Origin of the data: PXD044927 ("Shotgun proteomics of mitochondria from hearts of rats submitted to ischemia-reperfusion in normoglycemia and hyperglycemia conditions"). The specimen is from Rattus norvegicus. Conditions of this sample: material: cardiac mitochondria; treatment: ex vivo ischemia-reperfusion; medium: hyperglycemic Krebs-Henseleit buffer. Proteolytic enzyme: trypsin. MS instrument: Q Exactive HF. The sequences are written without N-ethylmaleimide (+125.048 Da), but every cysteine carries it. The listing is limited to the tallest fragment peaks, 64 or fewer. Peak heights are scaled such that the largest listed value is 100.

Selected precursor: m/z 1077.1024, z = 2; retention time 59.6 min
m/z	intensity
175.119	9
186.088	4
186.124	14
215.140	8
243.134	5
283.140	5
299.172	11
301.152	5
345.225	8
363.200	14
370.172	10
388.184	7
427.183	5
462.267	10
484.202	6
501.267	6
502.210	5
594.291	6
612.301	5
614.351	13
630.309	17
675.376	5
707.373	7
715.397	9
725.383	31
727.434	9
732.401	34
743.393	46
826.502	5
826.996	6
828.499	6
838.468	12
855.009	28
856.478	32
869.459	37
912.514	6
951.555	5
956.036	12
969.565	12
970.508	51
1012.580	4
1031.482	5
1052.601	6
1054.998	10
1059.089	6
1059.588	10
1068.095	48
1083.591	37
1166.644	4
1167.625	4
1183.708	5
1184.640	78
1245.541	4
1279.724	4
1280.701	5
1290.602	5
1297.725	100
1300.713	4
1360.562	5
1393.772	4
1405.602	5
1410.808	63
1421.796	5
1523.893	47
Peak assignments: 175.119 y1 +R | 363.200 y3 +ST | 462.267 y4 +V | 675.376 y6 +NV | 732.401 y7 +G | 869.459 y8 +H | 970.508 y9 +T | 1083.591 y10 +L | 1184.640 y11 +T | 1297.725 y12 +L | 1410.808 y13 +I | 1523.893 y14 +L | 826.502 y15(2+) +K | 855.009 y16(2+) +G | 912.514 y17(2+) +D | 956.036 y18(2+) +S | 1012.580 y19(2+) +L | 243.134 b2 +EL | 502.210 b5 +SDG | 630.309 b6 +K | 743.393 b7 +L | 856.478 b8 +I | 969.565 b9 +L | 1421.796 b13 | 1279.724 y12-H2O | 1280.701 y12-NH3 | 1393.772 y13-NH3 | 427.183 b4-H2O | 484.202 b5-H2O | 612.301 b6-H2O | 725.383 b7-H2O | 838.468 b8-H2O | 951.555 b9-H2O | 1052.601 b10-H2O | 215.140 a2 | 715.397 a7 | 1068.095 precursor-H2O(2+) | 186.124 int. GK | 301.152 int. DGK | 388.184 int. SDGK | 826.996 y15(2+) iso1
Candidate: ELSDGKLILTLTHGNVVSTR (0.99)
Elemental formula: C93H161N27O31
Theoretical neutral mass: 2152.1852 Da
Mass error: +2.4 ppm
Explained intensity: 85%
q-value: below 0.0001
From protein: Fatty acid-binding protein, heart (Fabp3, P07483)
Protein's organism: Rattus norvegicus
Observed mass: 2152.190 Da
Residues whose order the peaks leave open: N15-V16, S18-T19